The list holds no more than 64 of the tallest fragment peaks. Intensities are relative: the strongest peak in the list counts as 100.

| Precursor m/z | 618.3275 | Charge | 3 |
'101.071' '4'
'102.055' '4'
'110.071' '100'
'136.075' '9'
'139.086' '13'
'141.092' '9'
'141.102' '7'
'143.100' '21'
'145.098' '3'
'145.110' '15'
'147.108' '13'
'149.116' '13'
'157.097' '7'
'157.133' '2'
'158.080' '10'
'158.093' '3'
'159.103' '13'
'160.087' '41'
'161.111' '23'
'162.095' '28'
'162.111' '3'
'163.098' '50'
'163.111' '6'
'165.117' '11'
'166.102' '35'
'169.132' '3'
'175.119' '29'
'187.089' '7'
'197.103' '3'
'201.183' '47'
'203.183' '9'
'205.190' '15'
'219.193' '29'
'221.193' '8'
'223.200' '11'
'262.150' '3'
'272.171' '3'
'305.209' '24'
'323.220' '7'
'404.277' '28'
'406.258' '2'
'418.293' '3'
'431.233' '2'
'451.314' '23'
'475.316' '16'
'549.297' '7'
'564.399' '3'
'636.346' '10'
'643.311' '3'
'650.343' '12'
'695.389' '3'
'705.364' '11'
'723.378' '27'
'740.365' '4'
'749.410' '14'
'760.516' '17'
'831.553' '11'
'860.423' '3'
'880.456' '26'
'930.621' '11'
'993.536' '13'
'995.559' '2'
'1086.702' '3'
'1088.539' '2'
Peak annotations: 175.119 -> y1+ +R | 549.297 -> y5+ | 650.343 -> y6+ +T | 749.410 -> y7+ +V | 880.456 -> y8+ +M | 993.536 -> y9+ +L | 406.258 -> b1+ +[iTRAQ8plex]-T | 636.346 -> b3+ +TE | 723.378 -> b4+ +S | 158.093 -> y1-NH3+ | 705.364 -> b4-H2O+ | 695.389 -> a4+ | 102.055 -> Imm-E | 110.071 -> Imm-H | 305.209 -> intact tag
Ranked matches:
#1 [iTRAQ8plex]-TTESHLMVTSSSIR 99%
Mods: an iTRAQ 8-plex tag on the N-terminus | Calculated monoisotopic mass: 1851.9667 Da | Source protein: DCC-interacting protein 13-beta (APPL2, A0A3Q1EWQ1) | Protein positions: 528-541 | Residues the ladder does not order: T2-E3, S10-I13

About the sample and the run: Source organism: Acanthochromis polyacanthus. Sample details: material: whole brain; time: juvenile, 5 weeks old; extract: protein, tryptic peptides, SCX fractionated; mixed channels: control and elevated CO2 (short-term, long-term, inter-generational) for sensitive and tolerant parental phenotypes. Proteolysis was carried out with trypsin. Source instrument: Q Exactive HF.